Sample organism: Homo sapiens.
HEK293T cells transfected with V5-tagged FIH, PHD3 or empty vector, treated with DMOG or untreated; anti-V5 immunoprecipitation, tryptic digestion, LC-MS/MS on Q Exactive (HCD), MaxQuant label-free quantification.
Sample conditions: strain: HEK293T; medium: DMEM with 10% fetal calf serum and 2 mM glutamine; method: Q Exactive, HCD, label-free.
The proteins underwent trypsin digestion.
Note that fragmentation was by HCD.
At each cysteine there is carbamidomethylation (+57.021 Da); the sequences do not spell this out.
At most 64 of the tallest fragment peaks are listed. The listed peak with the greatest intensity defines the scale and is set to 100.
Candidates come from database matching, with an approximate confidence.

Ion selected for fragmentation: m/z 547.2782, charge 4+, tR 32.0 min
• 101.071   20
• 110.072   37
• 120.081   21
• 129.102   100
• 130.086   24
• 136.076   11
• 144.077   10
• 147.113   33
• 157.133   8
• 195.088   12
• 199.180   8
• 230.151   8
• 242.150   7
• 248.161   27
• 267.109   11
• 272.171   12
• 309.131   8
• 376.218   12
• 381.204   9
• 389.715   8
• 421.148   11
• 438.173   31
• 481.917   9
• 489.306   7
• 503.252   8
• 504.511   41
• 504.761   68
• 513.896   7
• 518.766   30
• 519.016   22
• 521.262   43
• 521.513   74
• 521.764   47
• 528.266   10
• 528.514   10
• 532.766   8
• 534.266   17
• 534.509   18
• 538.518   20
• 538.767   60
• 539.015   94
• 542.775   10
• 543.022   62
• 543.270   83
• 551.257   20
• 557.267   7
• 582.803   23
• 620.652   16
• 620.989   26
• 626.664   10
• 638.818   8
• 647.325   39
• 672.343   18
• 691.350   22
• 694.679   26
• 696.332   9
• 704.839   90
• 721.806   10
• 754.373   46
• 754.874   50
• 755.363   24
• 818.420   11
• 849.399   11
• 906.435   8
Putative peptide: NGHEIKVDEERENFLQTK (very high)
PTMs: none; Precursor error: +3.4 ppm; Species: Homo sapiens; Precursor neutral mass: 2185.084 Da
Assignments: y1-H2O at 129.10, y11++ at 704.84, precursor-NH3++++ isotope at 543.27, y16++++ isotope at 504.76, precursor-NH3++++ at 543.02, y12++ isotope at 754.87, y12++ at 754.37, y16++++ at 504.51, y10++ at 647.33, Imm-H at 110.07, y1 at 147.11, b4 at 438.17, y17++++ at 518.77, y2 at 248.16, y1-NH3 at 130.09, y9++ at 582.80, y17+++ at 691.35, y17++++ isotope at 519.02, Imm-F at 120.08, b5 at 551.26, Imm-Q at 101.07, y16+++ at 672.34, y3 at 376.22, y13++ at 818.42, b14++ at 849.40, b4-NH3 at 421.15, a2 at 144.08, y15+++ at 626.66, precursor-H2O++++ at 542.78, b7-NH3++ at 381.20, y11-NH3++ at 696.33, b3 at 309.13, y12+++ at 503.25, y10-NH3++ at 638.82, y2-H2O at 230.15, b7++ at 389.72, y4 at 489.31